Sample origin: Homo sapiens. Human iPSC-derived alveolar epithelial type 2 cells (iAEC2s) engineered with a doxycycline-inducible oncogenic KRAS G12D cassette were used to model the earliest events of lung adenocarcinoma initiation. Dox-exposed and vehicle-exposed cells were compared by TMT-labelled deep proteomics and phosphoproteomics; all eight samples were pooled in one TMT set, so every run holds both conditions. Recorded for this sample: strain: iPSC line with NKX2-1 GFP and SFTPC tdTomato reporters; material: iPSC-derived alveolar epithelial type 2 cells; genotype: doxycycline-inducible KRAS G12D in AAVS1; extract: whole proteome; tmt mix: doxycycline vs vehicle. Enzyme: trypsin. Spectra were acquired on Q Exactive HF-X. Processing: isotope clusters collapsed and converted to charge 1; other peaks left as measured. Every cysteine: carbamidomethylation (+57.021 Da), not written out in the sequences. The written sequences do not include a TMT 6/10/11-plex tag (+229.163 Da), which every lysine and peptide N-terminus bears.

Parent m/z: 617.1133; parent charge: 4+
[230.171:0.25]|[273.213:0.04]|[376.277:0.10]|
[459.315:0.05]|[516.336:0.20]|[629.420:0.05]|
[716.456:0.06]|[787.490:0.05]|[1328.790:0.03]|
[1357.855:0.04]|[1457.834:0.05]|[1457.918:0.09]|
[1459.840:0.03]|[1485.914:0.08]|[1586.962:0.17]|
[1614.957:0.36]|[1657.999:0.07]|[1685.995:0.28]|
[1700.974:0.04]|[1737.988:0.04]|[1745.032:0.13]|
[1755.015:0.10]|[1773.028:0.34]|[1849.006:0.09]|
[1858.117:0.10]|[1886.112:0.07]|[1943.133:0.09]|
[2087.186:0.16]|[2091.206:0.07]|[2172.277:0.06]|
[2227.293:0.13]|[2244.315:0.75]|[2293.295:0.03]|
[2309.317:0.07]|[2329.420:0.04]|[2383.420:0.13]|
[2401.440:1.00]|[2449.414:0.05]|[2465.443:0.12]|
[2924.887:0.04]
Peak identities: 230.171: intact tag, 376.277: y1, 459.315: y2-64, 516.336: y3-64, 629.420: y4-64, 716.456: y5-64, 787.490: y6-64, 1357.855: b7, 1457.918: a8, 1485.914: b8, 1586.962: a9, 1614.957: b9, 1657.999: a10, 1685.995: b10, 1700.974: y13-64, 1745.032: a11, 1755.015: b11-18, 1773.028: b11, 1858.117: a12, 1886.112: b12, 1943.133: b13, 2465.443: precursor
Suggested sequence: NKGGAKNQEASLGM(+15.99)K
Estimated confidence: 99%
Mods: oxidation on M14; Calculated monoisotopic mass: 2464.4243 Da; Cleavages seen: 8 of 14; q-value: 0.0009; Taxon: Homo sapiens; Order not fixed by the main ion series: N1-N7